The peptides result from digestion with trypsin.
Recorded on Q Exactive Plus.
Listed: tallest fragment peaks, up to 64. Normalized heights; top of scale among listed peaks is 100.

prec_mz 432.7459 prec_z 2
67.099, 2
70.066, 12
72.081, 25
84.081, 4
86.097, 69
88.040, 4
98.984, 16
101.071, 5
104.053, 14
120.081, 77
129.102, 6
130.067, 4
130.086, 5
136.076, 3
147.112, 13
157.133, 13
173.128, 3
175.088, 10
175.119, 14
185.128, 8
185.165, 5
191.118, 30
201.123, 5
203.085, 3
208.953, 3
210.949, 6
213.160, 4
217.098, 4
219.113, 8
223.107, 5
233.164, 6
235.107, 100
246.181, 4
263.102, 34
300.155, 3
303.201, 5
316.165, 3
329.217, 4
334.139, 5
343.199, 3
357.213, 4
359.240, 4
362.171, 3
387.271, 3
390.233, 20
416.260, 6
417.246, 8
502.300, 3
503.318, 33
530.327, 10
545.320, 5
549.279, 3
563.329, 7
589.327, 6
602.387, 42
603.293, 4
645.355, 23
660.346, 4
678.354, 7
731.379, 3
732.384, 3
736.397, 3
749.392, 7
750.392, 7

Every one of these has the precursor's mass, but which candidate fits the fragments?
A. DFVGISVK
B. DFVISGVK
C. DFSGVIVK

Best fit: B

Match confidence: 0.99
Ion assignments:
mz,ion
72.08,imm V
84.08,imm K-NH3
86.10,imm L/I
88.04,a1+
120.08,imm F
129.10,y1-H2O+
130.09,y1-NH3+
147.11,y1+
173.13,int. IS-CO
185.17,int. VI-CO
201.12,int. IS
213.16,int. VI
235.11,a2+
246.18,y2+
263.10,b2+
303.20,y3+
357.21,int. VISG
362.17,b3+
390.23,y4+
503.32,y5+
602.39,y6+